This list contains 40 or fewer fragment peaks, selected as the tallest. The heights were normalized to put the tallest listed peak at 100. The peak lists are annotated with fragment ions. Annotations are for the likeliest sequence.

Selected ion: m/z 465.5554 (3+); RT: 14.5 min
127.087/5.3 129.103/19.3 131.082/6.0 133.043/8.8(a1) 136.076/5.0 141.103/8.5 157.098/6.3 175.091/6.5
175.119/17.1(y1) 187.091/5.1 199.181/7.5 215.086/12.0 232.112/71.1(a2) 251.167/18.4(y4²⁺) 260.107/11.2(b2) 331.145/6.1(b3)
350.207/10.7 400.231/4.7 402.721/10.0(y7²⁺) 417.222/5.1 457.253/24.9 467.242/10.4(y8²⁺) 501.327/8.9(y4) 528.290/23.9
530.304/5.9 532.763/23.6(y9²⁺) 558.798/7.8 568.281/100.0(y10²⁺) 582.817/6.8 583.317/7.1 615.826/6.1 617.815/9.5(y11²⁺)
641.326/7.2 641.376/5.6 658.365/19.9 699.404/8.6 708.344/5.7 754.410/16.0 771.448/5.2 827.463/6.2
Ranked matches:
1. C(cam)VAMESTDGLRR: firm
Modified residues: carbamidomethylation on C1 | Molecular formula: C54H95N19O20S2 | Theoretical neutral mass: 1393.6442 Da | Explained intensity: 53% | Order not fixed by the main ion series: S6-D8, G9-R11
Another precursor seems to contribute: KAPEGTGIIAGGPAR (3+), giving y4 (400.231); y5 (457.253); y6 (528.290); b7 (641.326); y7 (641.376); b8 (754.410)

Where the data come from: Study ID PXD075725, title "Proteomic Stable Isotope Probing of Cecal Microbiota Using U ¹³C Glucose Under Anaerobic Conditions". Experimental condition: organism: mouse cecal microbiota; treatment: 100% U-13C glucose labelling; medium: deoxygenated M9 medium with 0.3 g/L sodium thioglycolate; setting: anaerobic incubation. The proteins were cleaved with trypsin. The instrument was Orbitrap Fusion Lumos, and the fragmentation method was HCD.